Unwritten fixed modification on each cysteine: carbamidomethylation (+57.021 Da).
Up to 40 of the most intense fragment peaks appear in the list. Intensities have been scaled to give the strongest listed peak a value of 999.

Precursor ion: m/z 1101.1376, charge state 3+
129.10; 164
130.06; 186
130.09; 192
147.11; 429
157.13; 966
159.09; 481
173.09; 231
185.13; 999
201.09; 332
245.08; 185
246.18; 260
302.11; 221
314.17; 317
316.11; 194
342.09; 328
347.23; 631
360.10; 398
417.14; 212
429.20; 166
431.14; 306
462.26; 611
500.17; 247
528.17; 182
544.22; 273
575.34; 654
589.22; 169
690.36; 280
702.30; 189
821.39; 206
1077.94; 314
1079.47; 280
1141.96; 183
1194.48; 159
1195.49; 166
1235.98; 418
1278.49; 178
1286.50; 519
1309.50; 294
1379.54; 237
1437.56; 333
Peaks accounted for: 129.10 is y1-18; 130.09 is y1-17; 147.11 is y1; 157.13 is a2; 159.09 is Imm-W; 173.09 is internal AE-28; 185.13 is b2; 201.09 is internal AE; 245.08 is internal ED; 246.18 is y2; 302.11 is internal DW; 314.17 is b3; 316.11 is internal AED; 342.09 is internal EDD-18; 347.23 is y3; 360.10 is internal EDD; 417.14 is internal DDW; 429.20 is b4; 431.14 is internal AEDD; 462.26 is y4; 544.22 is b5; 575.34 is y5; 690.36 is y6
Matches:
* LAEDDWTGMESEEENKKDDEEMDIDTVK [probable, 90%]
Modified residues: none; Calculated mass: 3300.3810 Da; Precursor error: +3.0 ppm; Intensity explained: 67%; Backbone bonds with an ion: 10 of 27; Protein: Snurportin-1 (SNUPN, O95149); Position in protein: 65-92; Taxon: Homo sapiens; Observed mass: 3300.391 Da

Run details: Sample origin: Homo sapiens. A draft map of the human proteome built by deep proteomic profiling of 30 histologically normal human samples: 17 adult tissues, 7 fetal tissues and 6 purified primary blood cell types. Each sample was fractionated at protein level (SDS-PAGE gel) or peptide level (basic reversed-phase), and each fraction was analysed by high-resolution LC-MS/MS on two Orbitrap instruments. Conditions of this sample: clinical group: histologically normal; time: adult; material: CD8+ T cells; extract: basic reversed-phase peptide fractionation; method: basic reversed-phase fractionation, LTQ Orbitrap Elite; fraction: 17. enzyme=trypsin. Which fragmentation method? HCD.